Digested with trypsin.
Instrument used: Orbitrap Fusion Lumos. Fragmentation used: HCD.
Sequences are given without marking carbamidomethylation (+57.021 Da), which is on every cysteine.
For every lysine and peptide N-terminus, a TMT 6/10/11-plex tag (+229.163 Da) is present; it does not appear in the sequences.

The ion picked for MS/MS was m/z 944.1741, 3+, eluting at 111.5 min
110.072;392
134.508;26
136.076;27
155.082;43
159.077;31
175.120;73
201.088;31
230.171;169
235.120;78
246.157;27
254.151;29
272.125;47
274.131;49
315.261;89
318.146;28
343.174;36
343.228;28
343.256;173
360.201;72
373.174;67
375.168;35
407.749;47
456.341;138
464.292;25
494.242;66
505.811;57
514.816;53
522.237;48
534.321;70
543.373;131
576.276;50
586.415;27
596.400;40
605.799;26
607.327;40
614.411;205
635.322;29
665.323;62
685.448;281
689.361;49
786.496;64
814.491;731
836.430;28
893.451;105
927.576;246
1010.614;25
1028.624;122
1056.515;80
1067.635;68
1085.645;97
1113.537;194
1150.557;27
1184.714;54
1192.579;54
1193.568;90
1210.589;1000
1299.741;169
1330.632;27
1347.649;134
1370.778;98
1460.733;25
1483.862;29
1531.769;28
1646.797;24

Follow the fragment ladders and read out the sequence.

Precursor m/z = 944.1741, charge = 3+, neutral mass = 2829.500 Da.

The y series goes from the C-terminus, and its starting value is water plus a proton (19.018):
y1 175.120: +156.102 = R
y2 246.157: +71.037 = A
y3 360.201: +114.044 = N
y5 576.276: +216.075 = a gap consistent with D + T, or E + S
y6 689.361: +113.085 = L/I
y7 836.430: +147.069 = F
y8 893.451: +57.021 = G
y9 1056.515: +163.064 = Y
y10 1113.537: +57.022 = G
y11 1210.589: +97.052 = P
y12 1347.649: +137.060 = H
y13 1460.733: +113.084 = L/I
y14 1531.769: +71.036 = A
y15 1646.797: +115.028 = D
Taking the last y ion from MH+ leaves 1183.71 = unidentified residues

The b series goes from the N-terminus, and its starting value is a proton (1.007):
b1 343.256: +342.249 = L/I with the terminal +229.16
b2 456.341: +113.085 = L/I
b3 543.373: +87.032 = S
b4 614.411: +71.038 = A
b5 685.448: +71.037 = A
b6 814.491: +129.043 = E
b7 927.576: +113.085 = L/I
b8 1028.624: +101.048 = T
b9 1085.645: +57.021 = G
b10 1184.714: +99.069 = V
b11 1299.741: +115.027 = D
b12 1370.778: +71.037 = A
b13 1483.862: +113.084 = L/I

Partial sequence: LLSAAELTGVDALHPGYGFL(216.075 Da)NAR. Leu and Ile weigh the same, so both are written L.

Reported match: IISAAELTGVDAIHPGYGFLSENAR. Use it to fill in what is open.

216.075 = SE (calculated 216.075)
The peptide's calculated mass is 2829.486 Da.

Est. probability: 99%
Matched peaks: 110.07 is immonium H; 136.08 is immonium Y; 155.08 is int PG; 159.08 is int SA; 175.12 is y1; 201.09 is int AE; 230.17 is tag ion; 235.12 is int HP; 246.16 is y2; 272.13 is int AAE; 315.26 is a1; 318.15 is int PGY; 343.17 is y3-17; 343.26 is b1; 360.20 is y3; 373.17 is int TGVD; 375.17 is int PGYG; 456.34 is b2; 522.24 is int PGYGF; 543.37 is b3; 576.28 is y5; 586.42 is a4; 596.40 is b4-18; 605.80 is y11^2+; 614.41 is b4; 635.32 is int PGYGFL; 665.32 is y12-18^2+; 685.45 is b5; 689.36 is y6; 786.50 is a6; 814.49 is b6; 836.43 is y7; 893.45 is y8; 927.58 is b7; 1010.61 is b8-18; 1028.62 is b8; 1056.52 is y9; 1067.64 is b9-18; 1085.65 is b9; 1113.54 is y10; 1184.71 is b10; 1192.58 is y11-18; 1193.57 is y11-17; 1210.59 is y11; 1299.74 is b11; 1330.63 is y12-17; 1347.65 is y12; 1370.78 is b12; 1460.73 is y13; 1483.86 is b13; 1531.77 is y14; 1646.80 is y15